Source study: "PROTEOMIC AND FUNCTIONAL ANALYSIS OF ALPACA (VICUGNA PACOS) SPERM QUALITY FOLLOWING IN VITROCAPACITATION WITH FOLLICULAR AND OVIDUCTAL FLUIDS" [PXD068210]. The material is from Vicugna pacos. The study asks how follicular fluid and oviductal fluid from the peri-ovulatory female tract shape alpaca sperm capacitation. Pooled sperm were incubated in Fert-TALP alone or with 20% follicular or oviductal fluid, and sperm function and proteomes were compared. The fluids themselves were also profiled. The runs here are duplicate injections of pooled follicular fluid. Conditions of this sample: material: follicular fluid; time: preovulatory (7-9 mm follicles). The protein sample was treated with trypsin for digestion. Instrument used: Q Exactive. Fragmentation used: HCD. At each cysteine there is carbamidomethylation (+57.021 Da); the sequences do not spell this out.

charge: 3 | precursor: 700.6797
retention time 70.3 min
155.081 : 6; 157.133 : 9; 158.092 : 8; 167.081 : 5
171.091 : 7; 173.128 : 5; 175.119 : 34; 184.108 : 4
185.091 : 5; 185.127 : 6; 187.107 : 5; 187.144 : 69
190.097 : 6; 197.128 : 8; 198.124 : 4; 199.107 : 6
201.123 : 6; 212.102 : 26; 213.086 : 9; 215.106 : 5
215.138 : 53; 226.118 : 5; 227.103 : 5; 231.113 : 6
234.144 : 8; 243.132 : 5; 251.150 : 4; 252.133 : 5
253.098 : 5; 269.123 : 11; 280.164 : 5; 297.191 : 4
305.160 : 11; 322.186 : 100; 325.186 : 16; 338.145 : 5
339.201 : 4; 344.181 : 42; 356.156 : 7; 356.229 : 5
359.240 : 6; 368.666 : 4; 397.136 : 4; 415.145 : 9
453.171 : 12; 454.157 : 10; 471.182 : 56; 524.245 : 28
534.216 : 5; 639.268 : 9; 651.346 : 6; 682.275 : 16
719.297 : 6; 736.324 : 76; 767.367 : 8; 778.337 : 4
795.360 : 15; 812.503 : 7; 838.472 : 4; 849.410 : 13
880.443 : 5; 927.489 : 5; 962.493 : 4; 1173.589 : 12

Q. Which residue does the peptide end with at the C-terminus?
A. That is arginine (R).

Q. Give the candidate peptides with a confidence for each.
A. TLEIPGNSDPNIIPDSDFR, 99%

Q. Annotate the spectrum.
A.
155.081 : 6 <internal-PG>; 157.133 : 9 <unknown>; 158.092 : 8 <y1-17>; 167.081 : 5 <unknown>
171.091 : 7 <unknown>; 173.128 : 5 <unknown>; 175.119 : 34 <y1>; 184.108 : 4 <internal-PN-28>
185.091 : 5 <internal-DP-28>; 185.127 : 6 <unknown>; 187.107 : 5 <unknown>; 187.144 : 69 <a2>
190.097 : 6 <unknown>; 197.128 : 8 <b2-18>; 198.124 : 4 <unknown>; 199.107 : 6 <unknown>
201.123 : 6 <unknown>; 212.102 : 26 <internal-PN>; 213.086 : 9 <internal-DP>; 215.106 : 5 <unknown>
215.138 : 53 <b2>; 226.118 : 5 <unknown>; 227.103 : 5 <unknown>; 231.113 : 6 <unknown>
234.144 : 8 <unknown>; 243.132 : 5 <internal-LE>; 251.150 : 4 <unknown>; 252.133 : 5 <unknown>
253.098 : 5 <unknown>; 269.123 : 11 <internal-PGN>; 280.164 : 5 <unknown>; 297.191 : 4 <unknown>
305.160 : 11 <y2-17>; 322.186 : 100 <y2>; 325.186 : 16 <internal-PNI>; 338.145 : 5 <unknown>
339.201 : 4 <unknown>; 344.181 : 42 <b3>; 356.156 : 7 <internal-PGNS>; 356.229 : 5 <unknown>
359.240 : 6 <unknown>; 368.666 : 4 <y6^2>; 397.136 : 4 <unknown>; 415.145 : 9 <internal-PDSD>
453.171 : 12 <unknown>; 454.157 : 10 <unknown>; 471.182 : 56 <internal-PGNSD>; 524.245 : 28 <y4>
534.216 : 5 <unknown>; 639.268 : 9 <y5>; 651.346 : 6 <unknown>; 682.275 : 16 <unknown>
719.297 : 6 <y6-17>; 736.324 : 76 <y6>; 767.367 : 8 <unknown>; 778.337 : 4 <unknown>
795.360 : 15 <unknown>; 812.503 : 7 <unknown>; 838.472 : 4 <unknown>; 849.410 : 13 <y7>
880.443 : 5 <unknown>; 927.489 : 5 <unknown>; 962.493 : 4 <y8>; 1173.589 : 12 <y10>